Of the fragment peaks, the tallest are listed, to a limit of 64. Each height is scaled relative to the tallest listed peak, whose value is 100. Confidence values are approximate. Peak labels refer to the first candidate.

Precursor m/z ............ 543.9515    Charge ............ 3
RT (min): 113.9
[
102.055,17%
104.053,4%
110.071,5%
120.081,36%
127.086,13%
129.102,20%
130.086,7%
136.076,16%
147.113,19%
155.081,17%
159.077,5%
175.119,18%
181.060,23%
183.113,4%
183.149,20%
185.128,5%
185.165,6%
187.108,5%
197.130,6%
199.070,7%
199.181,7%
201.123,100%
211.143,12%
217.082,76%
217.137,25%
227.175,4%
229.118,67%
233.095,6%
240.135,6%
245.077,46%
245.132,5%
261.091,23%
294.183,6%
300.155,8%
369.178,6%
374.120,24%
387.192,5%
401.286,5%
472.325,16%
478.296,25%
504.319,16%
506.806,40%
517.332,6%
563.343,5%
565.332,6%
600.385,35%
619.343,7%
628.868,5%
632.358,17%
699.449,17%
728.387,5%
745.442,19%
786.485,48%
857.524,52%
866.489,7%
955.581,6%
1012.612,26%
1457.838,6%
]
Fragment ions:
  147.113 y1 +K
  517.332 y4 +KLE
  632.358 y5 +D
  745.442 y6 +I
  955.581 y8 +PI
  478.296 y8(2+)
  1012.612 y9 +G
  506.806 y9(2+)
  563.343 y10(2+) +I
  628.868 y11(2+) +M
  245.077 b2 +DE
  374.120 b3 +E
  129.102 y1-H2O
  130.086 y1-NH3
  217.082 a2
  102.055 imm. E
  104.053 imm. M
Proposed peptide: DEEMIGPIIDKLEK - high, 99%
Modified residues: none; Theoretical neutral mass: 1628.8331 Da; Mass error: -0.3 ppm; Bonds covered: 9 of 13; Source protein: Obg-like ATPase 1 (OLA1, Q9NTK5); Species: Homo sapiens

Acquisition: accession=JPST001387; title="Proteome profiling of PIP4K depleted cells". The sample comes from Homo sapiens. Digestion: trypsin. Measured on Q Exactive.